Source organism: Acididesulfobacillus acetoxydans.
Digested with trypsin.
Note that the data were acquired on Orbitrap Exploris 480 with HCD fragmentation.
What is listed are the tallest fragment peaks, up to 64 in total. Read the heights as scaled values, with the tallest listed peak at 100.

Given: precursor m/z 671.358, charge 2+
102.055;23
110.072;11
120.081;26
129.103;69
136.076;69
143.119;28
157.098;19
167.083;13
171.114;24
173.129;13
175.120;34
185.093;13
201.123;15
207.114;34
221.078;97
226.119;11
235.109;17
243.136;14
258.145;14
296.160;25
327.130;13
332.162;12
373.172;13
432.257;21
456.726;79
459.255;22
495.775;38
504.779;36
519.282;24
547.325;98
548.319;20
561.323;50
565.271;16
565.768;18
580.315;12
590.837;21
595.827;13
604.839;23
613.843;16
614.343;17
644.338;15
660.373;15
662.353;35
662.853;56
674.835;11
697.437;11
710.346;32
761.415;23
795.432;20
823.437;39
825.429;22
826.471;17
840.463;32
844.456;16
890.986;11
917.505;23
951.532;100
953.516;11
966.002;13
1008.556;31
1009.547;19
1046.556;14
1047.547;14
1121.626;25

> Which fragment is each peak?
* 221.078 = y2 +SD
* 519.282 = y5 +KGL
* 917.505 = y8 +ERL
* 459.255 = y8²⁺
* 1046.556 = y9 +E
* 580.315 = y10²⁺ +L
* 296.160 = b3 +(-17.03)-QAL
* 710.346 = b6 +EER
* 823.437 = b7 +L
* 951.532 = b8 +K
* 1008.556 = b9 +G
* 504.779 = b9²⁺
* 1121.626 = b10 +L
* 561.323 = b10²⁺
* 604.839 = b11²⁺ +S
* 373.172 = y4-H2O
* 614.343 = y6-H2O
* 495.775 = b9-H2O²⁺
* 595.827 = b11-H2O²⁺
* 662.353 = prec-H2O²⁺
* 662.853 = prec-NH3²⁺
* 143.119 = internal GL-CO
* 171.114 = internal GL
* 173.129 = internal LS-CO
* 201.123 = internal LS
* 243.136 = internal LE
* 258.145 = internal GLS
* 102.055 = imm(E)

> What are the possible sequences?
(-17.03)-QALEERLKGLSD
Match confidence: 98%
Runners-up: none

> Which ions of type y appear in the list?
y2, y5, y8, y9 and y10.